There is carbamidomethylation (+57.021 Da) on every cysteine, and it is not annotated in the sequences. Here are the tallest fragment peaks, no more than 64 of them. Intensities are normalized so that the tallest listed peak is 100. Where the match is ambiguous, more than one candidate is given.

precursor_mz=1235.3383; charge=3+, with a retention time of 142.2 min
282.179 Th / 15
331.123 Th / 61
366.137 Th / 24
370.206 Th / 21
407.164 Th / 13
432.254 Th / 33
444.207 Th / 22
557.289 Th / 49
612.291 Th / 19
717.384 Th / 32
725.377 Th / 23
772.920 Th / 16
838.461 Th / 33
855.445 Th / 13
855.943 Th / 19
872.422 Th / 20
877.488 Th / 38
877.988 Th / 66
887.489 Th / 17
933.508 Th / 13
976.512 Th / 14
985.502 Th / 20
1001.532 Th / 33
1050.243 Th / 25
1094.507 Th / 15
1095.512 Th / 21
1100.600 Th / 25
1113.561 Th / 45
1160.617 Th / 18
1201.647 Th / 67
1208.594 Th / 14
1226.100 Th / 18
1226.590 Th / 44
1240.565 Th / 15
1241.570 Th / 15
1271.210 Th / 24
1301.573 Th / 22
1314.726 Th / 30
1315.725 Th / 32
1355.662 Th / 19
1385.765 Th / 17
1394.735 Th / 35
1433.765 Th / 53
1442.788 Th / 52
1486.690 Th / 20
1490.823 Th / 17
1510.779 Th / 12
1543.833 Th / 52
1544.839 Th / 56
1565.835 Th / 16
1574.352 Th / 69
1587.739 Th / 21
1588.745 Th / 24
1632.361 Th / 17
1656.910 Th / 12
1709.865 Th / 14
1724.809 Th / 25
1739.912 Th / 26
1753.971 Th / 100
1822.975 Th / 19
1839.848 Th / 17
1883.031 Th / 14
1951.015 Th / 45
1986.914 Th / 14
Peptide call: ILSQDPALPNDRLFEIQPITGAITVNAVGLDREK - 99%
Formula: C164H271N45O52; Theoretical neutral mass: 3702.9945 Da; Bonds covered: 17 of 33; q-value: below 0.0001; Protein's organism: Sparus aurata; Measured neutral mass: 3702.993 Da
Peaks accounted for: 282.179 is int. PAL; 331.123 is int. SQD; 432.254 is y3; 444.207 is int. LSQD; 557.289 is b5; 717.384 is y6; 725.377 is b7; 838.461 is b8; 855.445 is b15^2+; 855.943 is b15^2+ isotope; 877.488 is y17^2+; 877.988 is y17^2+ isotope; 887.489 is y8; 1001.532 is y9; 1100.600 is y10; 1201.647 is y11; 1314.726 is y12; 1315.725 is y12 isotope; 1385.765 is y13; 1433.765 is b13; 1442.788 is y14; 1543.833 is y15; 1544.839 is y15 isotope; 1565.835 is y29-NH3^2+; 1574.352 is y29^2+; 1656.910 is y16; 1709.865 is b15; 1753.971 is y17; 1951.015 is b17

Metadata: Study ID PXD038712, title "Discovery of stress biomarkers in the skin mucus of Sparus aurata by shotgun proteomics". The sample comes from Sparus aurata. Proteins were proteolysed with trypsin. What were the spectra measured on? Q Exactive.